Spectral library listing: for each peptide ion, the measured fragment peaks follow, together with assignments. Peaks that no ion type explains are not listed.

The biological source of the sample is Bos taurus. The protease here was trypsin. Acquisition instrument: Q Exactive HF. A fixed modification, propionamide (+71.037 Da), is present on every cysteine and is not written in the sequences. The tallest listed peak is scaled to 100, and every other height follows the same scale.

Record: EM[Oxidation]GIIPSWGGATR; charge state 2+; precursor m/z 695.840
> 102.055/6 a1
> 175.119/17 y1
> 213.088/5 b2-CH4SO
> 259.075/11 b2-H2O
> 277.085/6 b2
> 316.097/20 b3-H2O
> 334.109/6 b3
> 416.210/6 y8^2
> 419.193/7 a4
> 429.180/18 b4-H2O
> 447.188/13 b4
> 461.243/6 y5
> 831.408/100 y8
> 944.492/25 y9
> 1114.602/17 y11
Assignment confidence: 99%